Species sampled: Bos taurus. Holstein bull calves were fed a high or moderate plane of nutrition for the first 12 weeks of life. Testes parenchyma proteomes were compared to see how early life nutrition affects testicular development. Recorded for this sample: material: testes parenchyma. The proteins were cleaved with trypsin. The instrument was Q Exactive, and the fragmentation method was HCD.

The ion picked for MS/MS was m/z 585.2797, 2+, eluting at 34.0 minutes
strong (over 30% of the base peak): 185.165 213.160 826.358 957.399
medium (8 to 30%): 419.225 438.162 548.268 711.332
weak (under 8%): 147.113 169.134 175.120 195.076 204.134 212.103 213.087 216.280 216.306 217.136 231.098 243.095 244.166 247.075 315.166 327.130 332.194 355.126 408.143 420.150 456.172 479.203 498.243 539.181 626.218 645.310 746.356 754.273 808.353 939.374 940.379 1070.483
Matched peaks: 147.11: y1 +K, 204.13: y2 +G, 332.19: y3 +Q, 419.23: y4 +S, 548.27: y5 +E, 711.33: y6 +Y, 826.36: y7 +D, 957.40: y8 +M, 479.20: y8++, 1070.48: y9 +I, 213.16: b2 +VI, 315.17: y3-NH3, 808.35: y7-H2O, 940.38: y8-NH3, 185.17: a2, 247.08: internal MD, 408.14: internal DYE, 539.18: internal MDYE
Peptide call: VIMDYESQGK
How sure: 99%
Modifications: none | Theoretical neutral mass: 1168.5434 Da | Intensity explained: 83% | Cleavages seen: 9 of 9 | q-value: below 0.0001 | Neutral mass: 1168.545 Da